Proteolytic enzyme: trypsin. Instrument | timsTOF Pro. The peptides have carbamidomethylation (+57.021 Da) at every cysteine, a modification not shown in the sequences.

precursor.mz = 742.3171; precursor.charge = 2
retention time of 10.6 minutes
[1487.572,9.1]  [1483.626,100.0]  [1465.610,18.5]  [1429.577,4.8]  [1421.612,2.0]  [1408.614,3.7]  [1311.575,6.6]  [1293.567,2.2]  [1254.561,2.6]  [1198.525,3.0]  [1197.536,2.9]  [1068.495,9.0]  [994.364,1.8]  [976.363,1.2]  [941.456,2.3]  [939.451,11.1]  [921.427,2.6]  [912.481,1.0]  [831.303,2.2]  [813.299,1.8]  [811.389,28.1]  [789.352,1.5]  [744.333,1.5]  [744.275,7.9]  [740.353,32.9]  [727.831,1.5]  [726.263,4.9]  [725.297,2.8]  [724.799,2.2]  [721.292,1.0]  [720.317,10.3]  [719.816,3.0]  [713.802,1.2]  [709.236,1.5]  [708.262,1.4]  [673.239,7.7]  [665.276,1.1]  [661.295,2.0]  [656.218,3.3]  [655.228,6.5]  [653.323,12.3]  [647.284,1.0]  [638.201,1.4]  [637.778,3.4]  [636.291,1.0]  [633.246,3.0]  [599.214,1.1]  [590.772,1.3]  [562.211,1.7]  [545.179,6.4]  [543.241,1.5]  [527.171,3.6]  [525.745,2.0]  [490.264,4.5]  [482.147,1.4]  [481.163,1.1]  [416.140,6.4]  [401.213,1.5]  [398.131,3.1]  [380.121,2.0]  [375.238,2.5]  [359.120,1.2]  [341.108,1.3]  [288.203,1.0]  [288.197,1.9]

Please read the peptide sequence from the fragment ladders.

The precursor at m/z 742.3171 with charge 2+ has a neutral mass of 1482.620 Da.

y series, reading in from the C-terminus, initial value water plus a proton (19.018):
y2 288.203: +269.185 = a mass that would fit L/I + R
y3 375.238: +87.035 = S
y4 490.264: +115.026 = D
y5 653.323: +163.059 = Y
y6 740.353: +87.030 = S
y7 811.389: +71.036 = A
y8 939.451: +128.062 = Q
y9 1068.495: +129.044 = E
y10 1197.536: +129.041 = E
y11 1254.561: +57.025 = G
y12 1311.575: +57.014 = G
Last y ion to MH+: 172.05 = a mass that would fit D + G

b series read N-terminus first; origin at a proton (1.007):
b(n) 416.140: +415.133 = a gap (residues unknown)
b(n) 545.179: +129.039 = E
b(n) 673.239: +128.060 = Q
b(n) 744.275: +71.036 = A
b(n) 831.303: +87.028 = S
b(n) 994.364: +163.061 = Y

Together the steps give {172.05}GGEEQASYDS{269.185}, with each open stretch written as its mass.

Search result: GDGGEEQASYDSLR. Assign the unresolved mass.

172.05: GD, 172.048 by calculation
269.185: LR, 269.185 by calculation
The peptide's calculated mass is 1482.622 Da.

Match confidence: near certain
Assigned peaks: y2+ at 288.20, internal DGGE at 359.12, y3+ at 375.24, b5-H2O+ at 398.13, b5+ at 416.14, y4+ at 490.26, y9-H2O++ at 525.75, b6-H2O+ at 527.17, b6+ at 545.18, y5-NH3+ at 636.29, y12-H2O++ at 647.28, y5+ at 653.32, b7-H2O+ at 655.23, b7-NH3+ at 656.22, b7+ at 673.24, y13++ at 713.80, b8-H2O+ at 726.26, y6+ at 740.35, b8+ at 744.28, y7+ at 811.39, b9-H2O+ at 813.30, b9+ at 831.30, y8-H2O+ at 921.43, y8+ at 939.45, b10-H2O+ at 976.36, b10+ at 994.36, y9+ at 1068.50, y10+ at 1197.54, y11+ at 1254.56, y12-H2O+ at 1293.57, y12+ at 1311.58, y13-H2O+ at 1408.61, precursor+ at 1483.63